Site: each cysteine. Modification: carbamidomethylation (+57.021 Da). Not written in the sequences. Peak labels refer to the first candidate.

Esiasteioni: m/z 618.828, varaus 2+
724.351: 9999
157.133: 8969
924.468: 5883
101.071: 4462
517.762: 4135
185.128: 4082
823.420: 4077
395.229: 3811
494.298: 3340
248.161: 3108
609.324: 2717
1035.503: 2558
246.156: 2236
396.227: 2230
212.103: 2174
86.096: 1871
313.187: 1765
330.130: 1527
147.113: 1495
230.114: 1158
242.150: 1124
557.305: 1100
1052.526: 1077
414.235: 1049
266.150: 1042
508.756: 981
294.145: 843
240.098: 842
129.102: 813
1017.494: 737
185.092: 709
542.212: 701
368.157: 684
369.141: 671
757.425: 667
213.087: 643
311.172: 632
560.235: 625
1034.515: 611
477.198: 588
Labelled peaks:
86.096 → immonium L/I
101.071 → immonium Q
129.102 → y1-H2O
147.113 → y1
157.133 → a2
185.128 → b2
212.103 → internal-QT-H2O
230.114 → internal-QT
242.150 → internal-LQ
248.161 → y2
313.187 → b3
330.130 → internal-VN[+0.9840]D
395.229 → y3
396.227 → b4-H2O
414.235 → b4
477.198 → internal-N[+0.9840]DVF
494.298 → y4
517.762 → y9-H2O²⁺
609.324 → y5
724.351 → y6
823.420 → y7
924.468 → y8
1034.515 → y9-H2O
1035.503 → y9-NH3
1052.526 → y9
Rank 1: ALQTVN[+0.9840]DVFTK
Confidence: confident, 99%
PTMs: deamidation on N6 | Explained intensity: 85% | Bonds covered: 9 of 10 | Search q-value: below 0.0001 | Observed mass: 1235.641 Da | Order not shown by the fragments: A1-L2

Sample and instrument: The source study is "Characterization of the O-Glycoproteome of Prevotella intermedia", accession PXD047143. This sample is of Prevotella intermedia ATCC 25611 = DSM 20706 origin. Conditions of this sample: strain: ATCC 25611. The digestion used trypsin. What were the spectra measured on? Orbitrap Fusion Lumos.